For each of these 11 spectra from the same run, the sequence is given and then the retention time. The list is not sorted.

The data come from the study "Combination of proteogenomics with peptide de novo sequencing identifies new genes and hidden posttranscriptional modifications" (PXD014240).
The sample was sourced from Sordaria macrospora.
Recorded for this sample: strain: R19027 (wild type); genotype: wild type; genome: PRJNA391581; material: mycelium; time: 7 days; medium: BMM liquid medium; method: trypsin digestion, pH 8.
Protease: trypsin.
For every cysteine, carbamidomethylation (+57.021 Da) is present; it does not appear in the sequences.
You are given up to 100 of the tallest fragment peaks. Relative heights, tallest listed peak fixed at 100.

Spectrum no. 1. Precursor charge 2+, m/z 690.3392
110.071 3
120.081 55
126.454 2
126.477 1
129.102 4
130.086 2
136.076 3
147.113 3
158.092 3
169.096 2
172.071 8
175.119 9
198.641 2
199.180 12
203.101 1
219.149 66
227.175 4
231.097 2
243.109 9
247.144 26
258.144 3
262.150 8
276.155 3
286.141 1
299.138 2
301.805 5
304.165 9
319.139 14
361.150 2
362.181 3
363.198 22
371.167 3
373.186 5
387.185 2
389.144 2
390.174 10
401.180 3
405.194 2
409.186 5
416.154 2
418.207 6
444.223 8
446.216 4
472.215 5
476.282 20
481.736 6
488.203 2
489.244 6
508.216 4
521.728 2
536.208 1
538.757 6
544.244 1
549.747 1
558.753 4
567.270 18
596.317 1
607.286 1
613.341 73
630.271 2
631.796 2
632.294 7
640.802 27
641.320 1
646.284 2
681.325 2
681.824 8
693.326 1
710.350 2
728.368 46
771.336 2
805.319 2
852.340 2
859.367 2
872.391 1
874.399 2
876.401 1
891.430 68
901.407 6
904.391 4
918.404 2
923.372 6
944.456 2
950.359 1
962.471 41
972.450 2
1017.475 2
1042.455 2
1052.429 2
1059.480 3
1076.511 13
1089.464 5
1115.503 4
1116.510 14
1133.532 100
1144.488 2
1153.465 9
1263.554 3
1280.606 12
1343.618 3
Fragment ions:
175.119,y1 +R
262.150,y2 +S
363.198,y3 +T
476.282,y4 +L
613.341,y5 +H
728.368,y6 +D
891.430,y7 +Y
446.216,y7++
962.471,y8 +A
481.736,y8++
1076.511,y9 +N
538.757,y9++
1133.532,y10 +G
567.270,y10++
1280.606,y11 +F
640.802,y11++
247.144,b2 +VF
304.165,b3 +G
418.207,b4 +N
489.244,b5 +A
904.391,b8 +YDH
1017.475,b9 +L
158.092,y1-NH3
596.317,y5-NH3
710.350,y6-H2O
874.399,y7-NH3
944.456,y8-H2O
1059.480,y9-NH3
1116.510,y10-NH3
558.753,y10-NH3++
631.796,y11-H2O++
632.294,y11-NH3++
401.180,b4-NH3
472.215,b5-NH3
219.149,a2
876.401,a8
681.325,prec-H2O++
681.824,prec-NH3++
172.071,int(GN)
243.109,int(GNA)
319.139,int(FGN)
390.174,int(FGNA)
416.154,int(YDH)
110.071,Imm-H
120.081,Imm-F
136.076,Imm-Y
Best match: VFGNAYDHLTSR (0.99)
Eluted at 29.3 min

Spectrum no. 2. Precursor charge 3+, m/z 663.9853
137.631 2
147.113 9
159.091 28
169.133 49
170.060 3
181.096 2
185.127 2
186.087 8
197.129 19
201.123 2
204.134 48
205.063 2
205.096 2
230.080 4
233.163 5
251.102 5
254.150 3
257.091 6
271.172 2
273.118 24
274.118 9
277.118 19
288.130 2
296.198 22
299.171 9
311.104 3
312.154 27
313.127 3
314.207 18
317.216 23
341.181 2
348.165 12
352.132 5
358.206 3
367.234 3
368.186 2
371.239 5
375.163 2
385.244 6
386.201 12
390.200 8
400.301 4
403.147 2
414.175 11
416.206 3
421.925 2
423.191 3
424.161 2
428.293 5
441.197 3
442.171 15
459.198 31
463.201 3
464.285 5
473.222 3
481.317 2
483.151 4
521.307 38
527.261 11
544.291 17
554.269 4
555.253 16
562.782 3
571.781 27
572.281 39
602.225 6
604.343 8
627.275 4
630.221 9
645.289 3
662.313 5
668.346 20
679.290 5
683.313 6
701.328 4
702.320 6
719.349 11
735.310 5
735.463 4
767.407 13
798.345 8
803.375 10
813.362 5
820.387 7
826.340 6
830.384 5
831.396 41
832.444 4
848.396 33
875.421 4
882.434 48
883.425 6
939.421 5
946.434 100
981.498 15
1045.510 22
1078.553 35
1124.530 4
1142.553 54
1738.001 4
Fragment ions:
147.113,y1 +K
204.134,y2 +G
317.216,y3 +I
464.285,y4 +F
521.307,y5 +G
668.346,y6 +M(+15.99)
831.396,y7 +Y
416.206,y7++
946.434,y8 +D
1045.510,y9 +V
1142.553,y10 +P
571.781,y10++
274.118,b2 +WS
459.198,b4 +GQ
572.281,b5 +I
719.349,b6 +F
848.396,b7 +E
604.343,y6-CH4SO
767.407,y7-CH4SO
882.434,y8-CH4SO
981.498,y9-CH4SO
1078.553,y10-CH4SO
313.127,b3-H2O
442.171,b4-NH3
554.269,b5-H2O
555.253,b5-NH3
702.320,b6-NH3
830.384,b7-H2O
169.133,int(PV-CO)
186.087,int(GQ)
197.129,int(PV)
205.063,int(M(+15.99)G)
205.096,int(GF)
273.118,int(SGQ)
277.118,int(FE)
299.171,int(GQI)
311.104,int(YM(+15.99))
312.154,int(PVD)
352.132,int(M(+15.99)GF)
386.201,int(SGQI)
390.200,int(IFE)
441.197,int(EPVD)
483.151,int(DYM(+15.99)G)
159.091,Imm-W
Best match: WSGQIFEPVDYM(+15.99)GFIGK (0.99)
Eluted at 82.6 min

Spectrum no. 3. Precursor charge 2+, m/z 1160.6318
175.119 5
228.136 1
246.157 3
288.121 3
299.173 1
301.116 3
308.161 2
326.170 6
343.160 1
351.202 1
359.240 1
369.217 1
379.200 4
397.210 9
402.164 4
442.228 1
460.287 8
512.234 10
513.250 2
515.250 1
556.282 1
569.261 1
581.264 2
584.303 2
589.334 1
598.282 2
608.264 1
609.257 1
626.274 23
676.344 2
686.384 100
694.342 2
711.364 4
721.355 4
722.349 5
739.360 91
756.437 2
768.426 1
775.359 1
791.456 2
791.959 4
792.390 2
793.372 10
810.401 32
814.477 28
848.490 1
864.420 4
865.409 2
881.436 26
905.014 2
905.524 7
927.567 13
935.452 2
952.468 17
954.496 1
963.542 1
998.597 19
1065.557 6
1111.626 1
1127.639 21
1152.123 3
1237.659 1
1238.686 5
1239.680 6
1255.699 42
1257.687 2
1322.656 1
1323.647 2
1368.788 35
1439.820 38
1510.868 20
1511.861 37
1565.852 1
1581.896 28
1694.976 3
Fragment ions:
175.119,y1 +R
246.157,y2 +A
359.240,y3 +L
460.287,y4 +T
589.334,y5 +E
686.384,y6 +P
814.477,y7 +K
927.567,y8 +L
998.597,y9 +A
1127.639,y10 +E
1255.699,y11 +Q
1368.788,y12 +I
1439.820,y13 +A
1510.868,y14 +A
1581.896,y15 +A
791.456,y15++
1694.976,y16 +L
905.014,y17++ +N
326.170,b3 +(-17.03)-QLT
397.210,b4 +A
512.234,b5 +D
626.274,b6 +N
739.360,b7 +L
810.401,b8 +A
881.436,b9 +A
952.468,b10 +A
1065.557,b11 +I
1322.656,b13 +QE
308.161,b3-H2O
379.200,b4-H2O
608.264,b6-H2O
609.257,b6-NH3
721.355,b7-H2O
792.390,b8-H2O
793.372,b8-NH3
935.452,b10-NH3
598.282,a6
711.364,a7
1152.123,prec-NH3++
228.136,int(NL)
288.121,int(TAD)
299.173,int(NLA)
301.116,int(ADN)
343.160,int(DNL)
402.164,int(TADN)
442.228,int(AIQE)
Best match: (-17.03)-QLTADNLAAAIQEALKPETLAR (0.99)
Eluted at 111.6 min

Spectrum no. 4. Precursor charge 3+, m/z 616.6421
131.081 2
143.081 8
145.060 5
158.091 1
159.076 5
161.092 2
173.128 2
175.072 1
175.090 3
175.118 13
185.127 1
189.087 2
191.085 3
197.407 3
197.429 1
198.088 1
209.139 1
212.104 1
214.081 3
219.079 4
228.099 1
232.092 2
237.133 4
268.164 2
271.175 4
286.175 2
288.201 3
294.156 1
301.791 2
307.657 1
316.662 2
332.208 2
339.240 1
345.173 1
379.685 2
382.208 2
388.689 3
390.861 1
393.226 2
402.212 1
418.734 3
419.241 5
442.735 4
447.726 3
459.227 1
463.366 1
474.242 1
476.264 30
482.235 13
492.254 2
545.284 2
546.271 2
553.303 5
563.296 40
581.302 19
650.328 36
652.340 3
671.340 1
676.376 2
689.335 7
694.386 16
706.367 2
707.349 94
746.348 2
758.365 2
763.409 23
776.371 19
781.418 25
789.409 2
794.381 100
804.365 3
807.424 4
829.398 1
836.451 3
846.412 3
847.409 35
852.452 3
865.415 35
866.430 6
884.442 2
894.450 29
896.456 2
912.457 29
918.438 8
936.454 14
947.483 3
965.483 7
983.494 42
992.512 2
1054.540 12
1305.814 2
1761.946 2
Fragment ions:
175.118,y1 +R
288.201,y2 +L
419.241,y3 +M
476.264,y4 +G
563.296,y5 +S
650.328,y6 +S
707.349,y7 +G
794.381,y8 +S
865.415,y9 +A
936.454,y10 +A
189.087,b2 +ST
345.173,b4 +GV
482.235,b5 +H
581.302,b6 +V
694.386,b7 +L
781.418,b8 +S
912.457,b9 +M
983.494,b10 +A
492.254,b10++
1054.540,b11 +A
158.091,y1-NH3
271.175,y2-NH3
402.212,y3-NH3
545.284,y5-H2O
546.271,y5-NH3
316.662,y6-H2O++
689.335,y7-H2O
776.371,y8-H2O
388.689,y8-H2O++
847.409,y9-H2O
918.438,y10-H2O
228.099,b3-H2O
676.376,b7-H2O
763.409,b8-H2O
382.208,b8-H2O++
894.450,b9-H2O
447.726,b9-H2O++
965.483,b10-H2O
161.092,a2
131.081,int(TG-CO)
143.081,int(AA)
145.060,int(SG)
159.076,int(TG)
175.072,int(SS)
191.085,int(SM-CO)
209.139,int(VH-CO)
214.081,int(SGS-H2O)
219.079,int(SM)
232.092,int(SGS)
237.133,int(VH)
294.156,int(GVH)
393.226,int(GVHV)
Best match: STGVHVLSMAASGSSGMLR (0.99)
Eluted at 46.7 min

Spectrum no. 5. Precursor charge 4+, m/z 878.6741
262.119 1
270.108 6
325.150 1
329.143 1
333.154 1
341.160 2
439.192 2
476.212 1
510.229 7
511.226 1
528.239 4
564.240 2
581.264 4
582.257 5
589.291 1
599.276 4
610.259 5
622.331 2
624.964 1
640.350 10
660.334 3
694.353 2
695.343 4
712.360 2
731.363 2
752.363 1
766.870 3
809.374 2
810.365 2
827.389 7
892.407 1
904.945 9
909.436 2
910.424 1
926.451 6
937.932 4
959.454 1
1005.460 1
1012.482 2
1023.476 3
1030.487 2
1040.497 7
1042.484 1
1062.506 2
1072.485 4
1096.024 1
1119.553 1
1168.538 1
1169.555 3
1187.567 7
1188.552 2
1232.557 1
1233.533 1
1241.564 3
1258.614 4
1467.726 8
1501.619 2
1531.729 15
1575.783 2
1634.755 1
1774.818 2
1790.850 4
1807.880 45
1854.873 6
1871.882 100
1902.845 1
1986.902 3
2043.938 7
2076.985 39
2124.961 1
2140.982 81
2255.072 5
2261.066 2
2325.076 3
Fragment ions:
640.350,y5
1531.729,y12
1774.818,y14 +GW
1871.882,y15 +P
1986.902,y16 +D
2043.938,y17 +G
2140.982,y18 +P
2325.076,y20 +AL
528.239,b5
599.276,b6 +A
712.360,b7 +L
827.389,b8 +D
926.451,b9 +V
1040.497,b10 +N
1187.567,b11 +F
1258.614,b12 +A
752.363,y6-NH3
1467.726,y12-CH4SO
1807.880,y15-CH4SO
1854.873,y15-NH3
2076.985,y18-CH4SO
325.150,b3-H2O
439.192,b4-H2O
510.229,b5-H2O
581.264,b6-H2O
582.257,b6-NH3
694.353,b7-H2O
809.374,b8-H2O
810.365,b8-NH3
909.436,b9-NH3
1023.476,b10-NH3
1169.555,b11-H2O
1241.564,b12-NH3
262.119,int(NF)
270.108,int(PGD)
329.143,int(DVN)
333.154,int(NFA)
341.160,int(PGW)
476.212,int(DVNF)
610.259,int(PGDPGW)
Best match: EVNNAALDVNFALPGDPGWPLNQM(+15.99)YEPPRDR (0.99)
Eluted at 87.3 min

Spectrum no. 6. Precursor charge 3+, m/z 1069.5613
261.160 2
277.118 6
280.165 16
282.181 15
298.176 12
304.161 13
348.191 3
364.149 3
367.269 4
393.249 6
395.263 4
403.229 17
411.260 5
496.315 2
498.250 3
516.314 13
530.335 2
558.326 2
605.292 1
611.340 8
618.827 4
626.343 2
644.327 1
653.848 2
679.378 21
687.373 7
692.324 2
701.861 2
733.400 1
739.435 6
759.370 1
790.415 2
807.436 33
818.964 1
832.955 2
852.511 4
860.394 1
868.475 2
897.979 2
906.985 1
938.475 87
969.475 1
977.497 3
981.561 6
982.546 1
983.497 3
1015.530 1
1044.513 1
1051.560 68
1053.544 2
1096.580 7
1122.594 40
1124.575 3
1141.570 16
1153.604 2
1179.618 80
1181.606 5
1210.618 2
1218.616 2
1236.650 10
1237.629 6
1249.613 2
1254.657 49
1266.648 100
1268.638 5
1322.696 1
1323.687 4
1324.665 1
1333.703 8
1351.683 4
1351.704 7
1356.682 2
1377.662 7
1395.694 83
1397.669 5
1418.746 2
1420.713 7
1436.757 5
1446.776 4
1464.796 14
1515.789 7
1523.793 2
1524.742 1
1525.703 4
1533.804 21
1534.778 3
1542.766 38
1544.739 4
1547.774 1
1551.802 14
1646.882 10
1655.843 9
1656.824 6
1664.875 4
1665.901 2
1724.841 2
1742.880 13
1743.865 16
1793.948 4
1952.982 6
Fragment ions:
304.161,y2 +ER
403.229,y3 +V
516.314,y4 +L
679.378,y5 +Y
807.436,y6 +Q
938.475,y7 +M
1051.560,y8 +I
1122.594,y9 +A
1179.618,y10 +G
1266.648,y11 +S
1395.694,y12 +E
1542.766,y13 +F
1655.843,y14 +L
1742.880,y15 +S
282.181,b3 +IPA
395.263,b4 +L
496.315,b5 +T
611.340,b6 +D
739.435,b7 +K
852.511,b8 +L
981.561,b9 +E
1096.580,b10 +D
1153.604,b11 +G
1254.657,b12 +T
1351.704,b13 +P
1464.796,b14 +I
832.955,b16++ +SL
790.415,y6-NH3
1249.613,y11-NH3
1524.742,y13-H2O
1236.650,b12-H2O
1237.629,b12-NH3
618.827,b12-H2O++
1333.703,b13-H2O
1446.776,b14-H2O
1533.804,b15-H2O
1646.882,b16-H2O
1793.948,b17-H2O
897.979,b17-NH3++
367.269,a4
261.160,int(LF)
277.118,int(FE)
280.165,int(PIS-H2O)
298.176,int(PIS)
348.191,int(SLF)
364.149,int(FES)
411.260,int(PISL)
558.326,int(PISLF)
687.373,int(PISLFE)
Best match: IPALTDKLEDGTPISLFESGAIMQYLVER (0.99)
Eluted at 112.2 min

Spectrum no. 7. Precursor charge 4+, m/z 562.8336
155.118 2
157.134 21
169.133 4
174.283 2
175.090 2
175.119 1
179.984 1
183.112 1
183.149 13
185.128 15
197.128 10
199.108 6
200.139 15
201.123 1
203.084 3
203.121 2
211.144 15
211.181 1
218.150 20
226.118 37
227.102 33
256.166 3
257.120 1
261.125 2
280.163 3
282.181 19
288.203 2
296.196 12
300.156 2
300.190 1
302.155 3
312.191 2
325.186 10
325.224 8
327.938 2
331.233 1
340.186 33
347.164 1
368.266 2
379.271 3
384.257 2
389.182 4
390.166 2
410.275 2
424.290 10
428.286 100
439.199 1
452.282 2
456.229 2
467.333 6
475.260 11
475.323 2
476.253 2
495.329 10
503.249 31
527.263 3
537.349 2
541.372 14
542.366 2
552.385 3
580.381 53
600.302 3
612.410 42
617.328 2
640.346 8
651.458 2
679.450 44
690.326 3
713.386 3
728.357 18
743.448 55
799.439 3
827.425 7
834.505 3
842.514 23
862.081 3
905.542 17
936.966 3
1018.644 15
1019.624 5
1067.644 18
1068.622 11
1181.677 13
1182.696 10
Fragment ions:
218.150,y2 +AK
331.233,y3 +I
428.286,y4 +P
541.372,y5 +I
612.410,y6 +A
743.448,y7 +M
842.514,y8 +V
185.128,b2 +AL
256.166,b3 +A
384.257,b4 +K
580.381,b6 +PV
679.450,b7 +V
905.542,b9 +PE
1181.677,b11 +IY
200.139,y2-H2O
201.123,y2-NH3
410.275,y4-H2O
282.181,b6-NH3++
157.134,a2
552.385,a6
651.458,a7
169.133,int(PV-CO)
175.090,int(MA-CO)
183.149,int(IP-CO)
197.128,int(PV)
199.108,int(PE-CO)
203.084,int(MA)
211.144,int(IP)
226.118,int(PQ)
227.102,int(PE)
261.125,int(YP)
296.196,int(PVV)
302.155,int(VMA)
325.186,int(PQV)
325.224,int(KPV)
340.186,int(PEI)
389.182,int(YPQ)
424.290,int(KPVV)
456.229,int(PQVM)
503.249,int(PEIY)
527.263,int(PQVMA)
600.302,int(PEIYP)
640.346,int(PQVMAI)
728.357,int(PEIYPQ)
Best match: ALAKPVVPEIYPQVMAIPIAK (0.99)
Eluted at 79.1 min

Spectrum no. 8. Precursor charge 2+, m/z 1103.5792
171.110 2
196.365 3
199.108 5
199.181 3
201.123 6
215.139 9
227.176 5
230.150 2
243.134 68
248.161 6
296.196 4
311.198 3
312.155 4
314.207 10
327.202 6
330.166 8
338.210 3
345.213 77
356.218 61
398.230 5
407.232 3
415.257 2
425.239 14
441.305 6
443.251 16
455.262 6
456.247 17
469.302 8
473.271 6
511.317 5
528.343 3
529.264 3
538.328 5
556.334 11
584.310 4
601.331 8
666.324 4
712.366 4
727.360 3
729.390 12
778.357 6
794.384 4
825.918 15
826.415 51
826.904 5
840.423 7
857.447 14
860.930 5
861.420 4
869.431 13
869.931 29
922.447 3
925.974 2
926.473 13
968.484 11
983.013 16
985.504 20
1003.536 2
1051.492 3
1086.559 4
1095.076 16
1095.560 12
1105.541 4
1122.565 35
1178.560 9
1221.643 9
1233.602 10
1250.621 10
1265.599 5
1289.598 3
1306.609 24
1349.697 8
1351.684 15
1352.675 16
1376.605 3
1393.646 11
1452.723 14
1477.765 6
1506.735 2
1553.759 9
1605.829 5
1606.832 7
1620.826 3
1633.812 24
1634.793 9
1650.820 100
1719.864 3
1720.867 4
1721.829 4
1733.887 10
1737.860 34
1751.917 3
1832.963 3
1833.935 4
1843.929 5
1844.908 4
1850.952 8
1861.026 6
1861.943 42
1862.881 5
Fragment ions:
248.161,y2 +TK
345.213,y3 +P
473.271,y4 +Q
601.331,y5 +Q
729.390,y6 +Q
857.447,y7 +Q
985.504,y8 +Q
1122.565,y9 +H
1250.621,y10 +Q
1351.684,y11 +T
1452.723,y12 +T
1553.759,y13 +T
1650.820,y14 +P
825.918,y14++
1737.860,y15 +S
869.431,y15++
1850.952,y16 +L
925.974,y16++
243.134,b2 +LE
356.218,b3 +L
469.302,b4 +L
556.334,b5 +S
1221.643,b11
1349.697,b12 +Q
1477.765,b13 +Q
1605.829,b14 +Q
1733.887,b15 +Q
1861.943,b16 +Q
230.150,y2-H2O
327.202,y3-H2O
455.262,y4-H2O
456.247,y4-NH3
584.310,y5-NH3
712.366,y6-NH3
840.423,y7-NH3
968.484,y8-NH3
1105.541,y9-NH3
1233.602,y10-NH3
338.210,b3-H2O
538.328,b5-H2O
1843.929,b16-H2O
1844.908,b16-NH3
215.139,a2
441.305,a4
528.343,a5
1833.935,a16
199.108,int(PT)
199.181,int(LL-CO)
201.123,int(LS)
227.176,int(LL)
296.196,int(LLS-H2O)
314.207,int(LLS)
443.251,int(ELLS)
529.264,int(PTTTQ)
666.324,int(PTTTQH)
1606.832,b14 13C
Best match: LELLSPTTTQHQQQQQPTK (0.99)
Eluted at 31.6 min

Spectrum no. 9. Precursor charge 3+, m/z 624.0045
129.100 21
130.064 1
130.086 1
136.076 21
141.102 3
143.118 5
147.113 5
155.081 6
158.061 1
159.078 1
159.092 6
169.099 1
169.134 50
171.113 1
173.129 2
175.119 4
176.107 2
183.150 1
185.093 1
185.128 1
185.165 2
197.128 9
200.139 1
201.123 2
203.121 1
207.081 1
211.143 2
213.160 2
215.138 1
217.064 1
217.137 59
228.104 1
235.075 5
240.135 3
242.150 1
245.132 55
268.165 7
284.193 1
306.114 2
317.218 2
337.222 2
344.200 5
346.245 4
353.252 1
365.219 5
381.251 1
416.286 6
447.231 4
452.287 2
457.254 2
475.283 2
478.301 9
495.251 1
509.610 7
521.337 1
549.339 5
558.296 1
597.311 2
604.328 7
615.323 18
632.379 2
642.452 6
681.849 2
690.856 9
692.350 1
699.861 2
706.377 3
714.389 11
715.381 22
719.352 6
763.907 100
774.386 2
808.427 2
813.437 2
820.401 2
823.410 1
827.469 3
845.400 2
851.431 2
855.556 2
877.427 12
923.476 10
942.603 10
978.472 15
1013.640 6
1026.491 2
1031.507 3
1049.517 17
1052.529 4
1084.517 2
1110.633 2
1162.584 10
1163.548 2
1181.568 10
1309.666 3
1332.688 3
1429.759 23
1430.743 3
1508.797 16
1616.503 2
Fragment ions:
147.113,y1 +K
346.245,y3 +KA
475.283,y4 +E
604.328,y5 +E
719.352,y6 +D
820.401,y7 +T
877.427,y8 +G
978.472,y9 +T
1049.517,y10 +A
1162.584,y11 +L
1332.688,y13 +GL
1429.759,y14 +P
715.381,y14++
763.907,y15++ +P
509.610,y15+++
813.437,y16++ +V
245.132,b2 +LM
344.200,b3 +V
130.086,y1-NH3
200.139,y2-H2O
201.123,y2-NH3
1031.507,y10-H2O
706.377,y14-H2O++
1508.797,y15-H2O
217.137,a2
143.118,int(GL-CO)
155.081,int(PG)
159.078,int(TG)
169.134,int(VP-CO)
171.113,int(GL)
185.128,int(LA)
197.128,int(VP)
268.165,int(PGL)
365.219,int(PPGL)
381.251,int(PGLL)
452.287,int(PGLLA)
478.301,int(PPGLL)
549.339,int(PPGLLA)
Best match: LMVPPGLLATGTDEEKAK (0.99)
Eluted at 58.1 min

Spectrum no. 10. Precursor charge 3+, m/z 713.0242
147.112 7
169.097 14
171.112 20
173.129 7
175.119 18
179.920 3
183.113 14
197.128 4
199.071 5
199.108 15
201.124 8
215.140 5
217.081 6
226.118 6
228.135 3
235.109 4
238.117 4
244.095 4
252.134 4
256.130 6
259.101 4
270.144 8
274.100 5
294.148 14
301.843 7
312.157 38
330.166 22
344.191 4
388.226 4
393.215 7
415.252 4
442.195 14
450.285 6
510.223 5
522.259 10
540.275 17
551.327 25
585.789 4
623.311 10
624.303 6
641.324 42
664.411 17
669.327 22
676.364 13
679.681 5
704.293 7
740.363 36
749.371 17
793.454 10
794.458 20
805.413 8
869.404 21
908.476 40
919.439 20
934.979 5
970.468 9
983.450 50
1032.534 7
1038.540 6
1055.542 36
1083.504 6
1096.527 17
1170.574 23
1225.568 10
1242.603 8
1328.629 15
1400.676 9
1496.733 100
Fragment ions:
175.119,y1 +R
450.285,y3 +FK
551.327,y4 +T
664.411,y5 +L
793.454,y6 +E
908.476,y7 +D
1055.542,y8 +F
1170.574,y9 +D
585.789,y9++
1328.629,y11 +SA
1496.733,y13 +PA
805.413,y14++ +L
199.108,b2 +TP
270.144,b3 +A
641.324,b7
388.226,y6-H2O++
740.363,y13-NH3++
252.134,b3-H2O
510.223,b6-H2O
623.311,b7-H2O
624.303,b7-NH3
171.112,a2
169.097,int(PA)
197.128,int(LT-H2O)
215.140,int(LT)
226.118,int(PAG)
228.135,int(NL)
238.117,int(PAS-H2O)
256.130,int(PAS)
259.101,int(GSN)
274.100,int(SAD)
540.275,int(PAGSNL)
Best match: TPAGSNLPASADFDELTFKR (0.99)
Eluted at 58.2 min

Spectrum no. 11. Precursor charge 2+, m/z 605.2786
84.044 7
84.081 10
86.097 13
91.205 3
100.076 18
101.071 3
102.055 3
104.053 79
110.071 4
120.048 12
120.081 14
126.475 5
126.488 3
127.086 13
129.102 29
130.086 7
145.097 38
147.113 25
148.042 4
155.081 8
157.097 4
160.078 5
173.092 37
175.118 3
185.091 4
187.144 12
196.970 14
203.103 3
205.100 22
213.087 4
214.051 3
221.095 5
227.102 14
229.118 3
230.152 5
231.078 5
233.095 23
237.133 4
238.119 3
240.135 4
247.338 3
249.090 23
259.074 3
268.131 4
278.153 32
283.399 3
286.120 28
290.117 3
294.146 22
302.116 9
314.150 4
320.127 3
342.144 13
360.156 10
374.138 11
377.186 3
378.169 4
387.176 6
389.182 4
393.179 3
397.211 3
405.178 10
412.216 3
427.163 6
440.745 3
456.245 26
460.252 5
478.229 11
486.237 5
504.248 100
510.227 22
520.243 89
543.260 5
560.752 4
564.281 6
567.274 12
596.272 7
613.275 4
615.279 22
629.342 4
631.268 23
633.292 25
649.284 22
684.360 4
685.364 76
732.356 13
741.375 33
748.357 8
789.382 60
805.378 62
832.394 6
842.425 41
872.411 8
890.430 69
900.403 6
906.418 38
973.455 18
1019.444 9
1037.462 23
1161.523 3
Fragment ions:
147.113,y1 +K
278.153,y2 +M
504.248,y4 +PE
633.292,y5 +E
732.356,y6 +V
789.382,y7 +G
890.430,y8 +T
1037.462,y9 +M(+15.99)
173.092,b2 +AT
320.127,b3 +M(+15.99)
129.102,y1-H2O
130.086,y1-NH3
389.182,y3-H2O
486.237,y4-H2O
615.279,y5-H2O
872.411,y8-H2O
1019.444,y9-H2O
510.227,y9-H2O++
560.752,y10-H2O++
155.081,b2-H2O
302.116,b3-H2O
145.097,a2
596.272,prec-H2O++
405.178,int(M(+15.99)TGV)
84.044,Imm-E-H2O
84.081,Imm-K-NH3
102.055,Imm-E
104.053,Imm-M
Best match: ATM(+15.99)TGVEPEMK (0.98)
Eluted at 19.8 min